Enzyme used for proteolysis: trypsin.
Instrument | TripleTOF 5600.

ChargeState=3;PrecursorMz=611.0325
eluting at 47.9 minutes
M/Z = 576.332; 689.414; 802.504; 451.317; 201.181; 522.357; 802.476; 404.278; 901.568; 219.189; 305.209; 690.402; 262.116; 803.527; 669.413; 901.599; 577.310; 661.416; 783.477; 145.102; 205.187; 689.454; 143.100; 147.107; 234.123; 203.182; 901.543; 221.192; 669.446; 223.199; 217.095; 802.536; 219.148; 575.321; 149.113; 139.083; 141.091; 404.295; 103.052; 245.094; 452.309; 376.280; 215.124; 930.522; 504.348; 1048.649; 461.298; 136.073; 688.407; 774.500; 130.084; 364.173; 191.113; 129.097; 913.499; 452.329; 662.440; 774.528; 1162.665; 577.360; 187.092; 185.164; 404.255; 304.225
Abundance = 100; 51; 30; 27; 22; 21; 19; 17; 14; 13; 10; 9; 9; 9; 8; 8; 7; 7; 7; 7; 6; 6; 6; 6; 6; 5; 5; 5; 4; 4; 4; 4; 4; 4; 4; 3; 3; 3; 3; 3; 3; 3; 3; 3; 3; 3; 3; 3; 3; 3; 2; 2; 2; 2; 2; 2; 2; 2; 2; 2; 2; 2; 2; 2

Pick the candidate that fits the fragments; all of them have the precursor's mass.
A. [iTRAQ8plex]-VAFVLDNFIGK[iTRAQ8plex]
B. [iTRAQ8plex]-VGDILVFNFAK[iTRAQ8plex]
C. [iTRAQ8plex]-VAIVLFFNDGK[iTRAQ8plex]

Option B: [iTRAQ8plex]-VGDILVFNFAK[iTRAQ8plex].

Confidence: 0.99
Assignments:
451.317	y(1)
522.357	y(2)
669.413	y(3)
783.477	y(4)
930.522	y(5)
404.278	b(1)
461.298	b(2)
576.332	b(3)
689.414	b(4)
802.504	b(5)
901.568	b(6)
1048.649	b(7)
1162.665	b(8)
504.348	y(2)-18
913.499	y(5)-17
376.280	a(1)
661.416	a(4)
774.500	a(5)